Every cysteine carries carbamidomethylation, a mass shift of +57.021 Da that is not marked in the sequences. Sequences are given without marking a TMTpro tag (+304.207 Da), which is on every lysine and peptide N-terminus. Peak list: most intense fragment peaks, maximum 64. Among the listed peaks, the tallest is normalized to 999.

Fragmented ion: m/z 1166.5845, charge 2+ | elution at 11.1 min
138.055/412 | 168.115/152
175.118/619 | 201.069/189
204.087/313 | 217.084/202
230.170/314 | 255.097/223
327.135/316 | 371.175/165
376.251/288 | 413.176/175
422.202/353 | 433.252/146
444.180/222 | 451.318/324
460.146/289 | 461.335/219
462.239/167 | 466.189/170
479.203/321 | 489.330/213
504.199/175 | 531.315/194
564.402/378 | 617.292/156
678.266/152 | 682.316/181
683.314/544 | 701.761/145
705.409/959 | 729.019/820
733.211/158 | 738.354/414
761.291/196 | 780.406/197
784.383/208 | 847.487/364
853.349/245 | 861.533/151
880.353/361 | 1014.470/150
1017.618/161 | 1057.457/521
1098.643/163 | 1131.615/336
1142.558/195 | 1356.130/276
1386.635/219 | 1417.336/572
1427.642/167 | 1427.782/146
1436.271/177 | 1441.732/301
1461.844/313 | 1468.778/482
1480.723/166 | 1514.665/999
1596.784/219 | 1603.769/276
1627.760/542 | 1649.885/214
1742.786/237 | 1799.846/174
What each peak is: 175.12 -> y(1), 683.31 -> y(5), 1057.46 -> y(9), 1427.64 -> y(12), 1514.67 -> y(13), 1627.76 -> y(14), 1742.79 -> y(15), 376.25 -> b(1), 489.33 -> b(2), 705.41 -> b(4), 461.34 -> a(2)
Putative IDs:
1. AITDLSLQETSADEMTFR (prob. 99%)
Modified residues: only the fixed ones
Molecular formula: C93[13C]7H163N23[15N]2O36S
Bonds covered: 9 of 17
Protein: Ermin (ERMN, Q8TAM6)
Measured neutral mass: 2331.154 Da

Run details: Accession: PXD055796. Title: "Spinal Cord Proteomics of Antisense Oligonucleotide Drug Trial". The material is from Homo sapiens. Recorded for this sample: run type: fraction series; material: spinal cord tissue; extract: high-pH reversed-phase peptide fraction; fraction: 60. Cleavage enzyme: trypsin. Measured on Orbitrap Astral (HCD).